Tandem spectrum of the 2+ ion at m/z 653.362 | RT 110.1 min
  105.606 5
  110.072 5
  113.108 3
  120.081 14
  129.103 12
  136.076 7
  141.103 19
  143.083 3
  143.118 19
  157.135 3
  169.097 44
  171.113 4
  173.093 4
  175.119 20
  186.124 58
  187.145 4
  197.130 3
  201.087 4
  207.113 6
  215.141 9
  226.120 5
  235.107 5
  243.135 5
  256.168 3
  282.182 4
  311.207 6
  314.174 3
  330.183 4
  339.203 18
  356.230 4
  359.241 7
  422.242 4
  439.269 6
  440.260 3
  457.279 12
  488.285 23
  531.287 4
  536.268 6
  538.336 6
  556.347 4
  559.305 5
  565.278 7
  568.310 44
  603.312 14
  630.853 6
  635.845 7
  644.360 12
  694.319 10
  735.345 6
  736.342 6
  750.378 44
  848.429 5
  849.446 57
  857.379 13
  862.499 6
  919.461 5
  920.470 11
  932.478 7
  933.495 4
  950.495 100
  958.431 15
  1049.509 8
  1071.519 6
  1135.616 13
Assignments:
ion	m/z
y1	175.119
y3	359.241
y4	488.285
y5	603.312
y6	750.378
y7	849.446
y8	950.495
y9	1135.616
y9^2+	568.310
b2	171.113
b3	356.230
b4	457.279
b5	556.347
y8-H2O	932.478
y9-H2O^2+	559.305
b3-NH3	339.203
b4-H2O	439.269
b5-H2O	538.336
a2	143.118
precursor-H2O^2+	644.360
int EA-CO	173.093
int EA	201.087
int EAI	314.174
imm. F	120.081
Interpretation: GLK[Carbamidomethyl]TVFDEAIR (good)
Calculated monoisotopic mass: 1304.7089 Da | Cleavages seen: 8 of 10 | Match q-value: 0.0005 | Observed mass: 1304.709 Da

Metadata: Experimental condition: organism: Gallus gallus; fraction: high-pH fraction 7. Proteins were subjected to digestion with trypsin. The instrument was Q Exactive, and the fragmentation method was HCD.